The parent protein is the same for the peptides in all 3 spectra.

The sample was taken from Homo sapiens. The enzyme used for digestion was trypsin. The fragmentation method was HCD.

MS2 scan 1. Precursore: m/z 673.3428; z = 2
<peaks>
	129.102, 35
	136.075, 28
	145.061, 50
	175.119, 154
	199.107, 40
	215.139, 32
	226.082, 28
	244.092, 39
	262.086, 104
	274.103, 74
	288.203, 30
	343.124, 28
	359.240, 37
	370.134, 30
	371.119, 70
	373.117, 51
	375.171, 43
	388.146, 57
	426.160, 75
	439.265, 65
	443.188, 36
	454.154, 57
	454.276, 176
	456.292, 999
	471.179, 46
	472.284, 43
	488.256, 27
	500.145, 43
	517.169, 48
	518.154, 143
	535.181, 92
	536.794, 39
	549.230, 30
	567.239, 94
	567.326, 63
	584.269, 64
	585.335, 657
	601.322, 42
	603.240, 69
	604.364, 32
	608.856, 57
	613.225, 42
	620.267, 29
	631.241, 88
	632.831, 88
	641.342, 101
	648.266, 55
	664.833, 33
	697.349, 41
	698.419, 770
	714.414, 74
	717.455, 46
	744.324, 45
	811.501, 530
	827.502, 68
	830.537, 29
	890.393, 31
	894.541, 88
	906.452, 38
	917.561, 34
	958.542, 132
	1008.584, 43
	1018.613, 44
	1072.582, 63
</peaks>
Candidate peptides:
1. SGENM[+15.9949]LLEPALR (99%)
Assigned peaks: 175.119 is y1; 288.203 is y2; 359.240 is y3; 456.292 is y4; 585.335 is y5; 698.419 is y6; 811.501 is y7; 958.542 is y8; 1072.582 is y9; 536.794 is y9^2; 601.322 is y10^2; 145.061 is b2; 274.103 is b3; 388.146 is b4; 535.181 is b5; 648.266 is b6; 890.393 is b8; 439.265 is y4-NH3; 567.326 is y5-H2O; 894.541 is y8-CH4SO; 1008.584 is y9-CH4SO; 370.134 is b4-H2O; 371.119 is b4-NH3; 517.169 is b5-H2O; 518.154 is b5-NH3; 584.269 is b6-CH4SO; 631.241 is b6-NH3; 697.349 is b7-CH4SO; 744.324 is b7-NH3; 620.267 is a6; 641.342 is precursor-CH4SO^2; 664.833 is precursor-NH3^2; 226.082 is EN-H2O internal; 244.092 is EN internal; 262.086 is NM[+15.9949] internal; 375.171 is NM[+15.9949]L internal; 488.256 is NM[+15.9949]LL internal

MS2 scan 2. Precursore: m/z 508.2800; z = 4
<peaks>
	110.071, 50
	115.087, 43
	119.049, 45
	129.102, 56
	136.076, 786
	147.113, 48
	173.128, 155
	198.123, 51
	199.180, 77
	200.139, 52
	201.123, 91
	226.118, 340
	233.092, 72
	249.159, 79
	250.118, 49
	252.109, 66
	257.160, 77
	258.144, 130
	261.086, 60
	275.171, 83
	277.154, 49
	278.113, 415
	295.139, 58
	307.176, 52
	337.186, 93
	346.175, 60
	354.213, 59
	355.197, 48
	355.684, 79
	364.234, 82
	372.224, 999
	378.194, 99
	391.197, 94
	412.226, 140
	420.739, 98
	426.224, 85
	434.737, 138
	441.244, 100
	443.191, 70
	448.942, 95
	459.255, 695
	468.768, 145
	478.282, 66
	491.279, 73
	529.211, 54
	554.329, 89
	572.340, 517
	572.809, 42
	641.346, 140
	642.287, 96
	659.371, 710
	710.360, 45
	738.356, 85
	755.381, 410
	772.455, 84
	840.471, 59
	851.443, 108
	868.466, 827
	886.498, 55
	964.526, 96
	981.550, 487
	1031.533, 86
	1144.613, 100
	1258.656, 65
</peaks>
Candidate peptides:
1. LIHNYNLIYNLSLSPQK (99%)
Assigned peaks: 147.113 is y1; 275.171 is y2; 372.224 is y3; 459.255 is y4; 572.340 is y5; 659.371 is y6; 772.455 is y7; 886.498 is y8; 364.234 is b3; 478.282 is b4; 641.346 is b5; 755.381 is b6; 378.194 is b6^2; 868.466 is b7; 434.737 is b7^2; 981.550 is b8; 491.279 is b8^2; 1144.613 is b9; 572.809 is b9^2; 1258.656 is b10; 129.102 is y1-H2O; 257.160 is y2-H2O; 258.144 is y2-NH3; 354.213 is y3-H2O; 355.197 is y3-NH3; 441.244 is y4-H2O; 554.329 is y5-H2O; 738.356 is b6-NH3; 851.443 is b7-NH3; 426.224 is b7-NH3^2; 964.526 is b8-NH3; 199.180 is a2; 840.471 is a7; 173.128 is LS-CO internal; 198.123 is PQ-CO internal; 201.123 is LS internal; 226.118 is PQ internal; 249.159 is IY-CO internal; 250.118 is NY-CO internal; 252.109 is HN internal; 277.154 is IY internal; 278.113 is NY internal; 391.197 is YNL internal; 529.211 is HNYN internal; 110.071 is H immonium; 136.076 is Y immonium

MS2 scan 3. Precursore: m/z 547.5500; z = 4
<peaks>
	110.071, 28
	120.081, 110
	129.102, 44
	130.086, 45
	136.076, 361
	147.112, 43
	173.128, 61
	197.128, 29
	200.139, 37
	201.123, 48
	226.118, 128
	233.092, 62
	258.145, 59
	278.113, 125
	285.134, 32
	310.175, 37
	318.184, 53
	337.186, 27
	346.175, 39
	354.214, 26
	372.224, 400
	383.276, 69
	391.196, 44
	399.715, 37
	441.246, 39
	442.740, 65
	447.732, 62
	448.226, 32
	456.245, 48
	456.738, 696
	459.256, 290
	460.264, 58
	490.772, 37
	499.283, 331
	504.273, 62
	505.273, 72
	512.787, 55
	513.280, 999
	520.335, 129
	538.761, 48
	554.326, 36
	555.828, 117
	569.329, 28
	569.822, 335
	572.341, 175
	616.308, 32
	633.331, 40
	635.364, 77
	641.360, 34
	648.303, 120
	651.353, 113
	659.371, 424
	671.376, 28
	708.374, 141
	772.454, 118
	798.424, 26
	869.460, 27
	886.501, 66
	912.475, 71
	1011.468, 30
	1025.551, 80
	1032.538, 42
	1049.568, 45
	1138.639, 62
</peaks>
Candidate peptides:
1. RLIHN[+0.9840]YNLIYNLSLSPQK (90%)
Assigned peaks: 147.112 is y1; 372.224 is y3; 459.256 is y4; 572.341 is y5; 659.371 is y6; 772.454 is y7; 886.501 is y8; 1049.568 is y9; 383.276 is b3; 520.335 is b4; 635.364 is b5; 318.184 is b5^2; 798.424 is b6; 399.715 is b6^2; 912.475 is b7; 456.738 is b7^2; 1025.551 is b8; 513.280 is b8^2; 1138.639 is b9; 569.822 is b9^2; 651.353 is b10^2; 708.374 is b11^2; 129.102 is y1-H2O; 130.086 is y1-NH3; 258.145 is y2-NH3; 354.214 is y3-H2O; 441.246 is y4-H2O; 554.326 is y5-H2O; 641.360 is y6-H2O; 1032.538 is y9-NH3; 447.732 is b7-H2O^2; 448.226 is b7-NH3^2; 504.273 is b8-H2O^2; 173.128 is LS-CO internal; 201.123 is LS internal; 226.118 is PQ internal; 278.113 is YN internal; 391.196 is YNL internal; 110.071 is H immonium; 136.076 is Y immonium

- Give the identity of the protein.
  Uncharacterized protein C1orf87 (C1orf87, Q8N0U7).

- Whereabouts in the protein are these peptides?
  RLIHNYNLIYNLSLSPQK (503-520), LIHNYNLIYNLSLSPQK (504-520), SGENMLLEPALR (530-541).

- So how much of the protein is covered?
  Coverage: 30 of 546 residues, 5%.